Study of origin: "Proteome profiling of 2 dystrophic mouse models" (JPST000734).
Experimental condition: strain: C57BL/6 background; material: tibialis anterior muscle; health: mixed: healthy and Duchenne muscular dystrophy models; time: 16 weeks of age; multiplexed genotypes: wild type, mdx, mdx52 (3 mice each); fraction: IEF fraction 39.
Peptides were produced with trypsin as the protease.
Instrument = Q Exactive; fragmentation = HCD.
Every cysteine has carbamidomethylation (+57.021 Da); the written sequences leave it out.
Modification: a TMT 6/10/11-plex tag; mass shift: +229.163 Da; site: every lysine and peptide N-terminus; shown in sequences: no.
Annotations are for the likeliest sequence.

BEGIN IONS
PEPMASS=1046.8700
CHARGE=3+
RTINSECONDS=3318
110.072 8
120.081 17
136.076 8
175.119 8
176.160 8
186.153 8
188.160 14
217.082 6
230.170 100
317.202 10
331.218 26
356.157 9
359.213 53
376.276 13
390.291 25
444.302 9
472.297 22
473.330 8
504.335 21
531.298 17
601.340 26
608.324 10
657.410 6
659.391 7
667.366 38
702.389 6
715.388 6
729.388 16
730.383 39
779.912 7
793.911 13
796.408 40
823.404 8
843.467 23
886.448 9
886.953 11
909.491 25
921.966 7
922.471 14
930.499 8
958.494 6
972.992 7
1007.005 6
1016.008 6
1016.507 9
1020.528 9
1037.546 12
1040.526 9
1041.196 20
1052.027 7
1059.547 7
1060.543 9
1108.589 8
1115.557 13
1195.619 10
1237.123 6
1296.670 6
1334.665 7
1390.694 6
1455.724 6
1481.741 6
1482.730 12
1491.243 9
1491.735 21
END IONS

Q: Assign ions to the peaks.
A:
376.276  y1 +K
1481.741  y12
1040.526  y17^2
1390.694  y23^2
359.213  b1 +E
472.297  b2 +L
601.340  b3 +E
730.383  b4 +E
843.467  b5 +I
930.499  b6 +S
1059.547  b7 +E
608.324  b8^2 +R
729.388  b10^2 +LE
793.911  b11^2 +E
331.218  a1
444.302  a2
702.389  a4
1041.196  precursor-NH3^3
230.170  tag ion
1060.543  b7 13C

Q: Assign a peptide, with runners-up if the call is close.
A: ELEEISERLEEASGATSAQIEM[Oxidation]NK
Confidence: 0.99

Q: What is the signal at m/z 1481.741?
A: m/z 1481.741: y12, the last 12 residues (SGATSAQIEMNK), charge 1+.

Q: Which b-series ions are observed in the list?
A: b1, b2, b3, b4, b5, b6, b7, b8, b10 and b11.

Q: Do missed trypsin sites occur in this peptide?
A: Yes: after R8 (1 in all).

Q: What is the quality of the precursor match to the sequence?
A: Error in ppm: +2.5 (calculated m/z 1046.8674).